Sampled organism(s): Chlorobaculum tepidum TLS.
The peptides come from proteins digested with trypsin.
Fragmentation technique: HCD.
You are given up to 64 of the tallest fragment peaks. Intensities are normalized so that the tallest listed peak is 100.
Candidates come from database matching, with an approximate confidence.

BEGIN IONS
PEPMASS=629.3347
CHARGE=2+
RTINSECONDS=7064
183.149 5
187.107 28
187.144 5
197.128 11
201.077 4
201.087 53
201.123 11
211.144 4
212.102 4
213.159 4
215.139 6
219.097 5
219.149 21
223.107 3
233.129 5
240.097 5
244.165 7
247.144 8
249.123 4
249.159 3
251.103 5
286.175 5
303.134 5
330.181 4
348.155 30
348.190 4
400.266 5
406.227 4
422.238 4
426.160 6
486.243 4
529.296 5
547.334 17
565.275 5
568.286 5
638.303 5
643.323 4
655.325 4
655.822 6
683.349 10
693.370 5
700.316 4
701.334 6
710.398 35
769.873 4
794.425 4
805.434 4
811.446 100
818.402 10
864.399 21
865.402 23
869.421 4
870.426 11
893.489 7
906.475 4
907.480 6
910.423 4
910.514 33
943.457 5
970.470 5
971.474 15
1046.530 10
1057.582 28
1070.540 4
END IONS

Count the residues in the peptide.
Its length is 10 residues.

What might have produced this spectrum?
AEFVTYFRPK (0.99)

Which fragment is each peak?
y2 +PK	244.165
y3 +R	400.266
y4 +F	547.334
y5 +Y	710.398
y6 +T	811.446
y6 2+	406.227
y7 +V	910.514
y8 +F	1057.582
y8 2+	529.296
b2 +AE	201.087
b3 +F	348.155
y5-NH3	693.370
y6-NH3	794.425
y7-NH3	893.489
internal-VT	201.123
internal-FV-CO	219.149
internal-FV	247.144
internal-FVT-H2O	330.181
internal-FVT	348.190
internal-TYFR	568.286

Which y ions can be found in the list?
y2, y3, y4, y5, y6, y7 and y8.

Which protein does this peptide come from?
NADH-quinone oxidoreductase subunit D (nuoD, Q8KEC0), residues 198 to 207.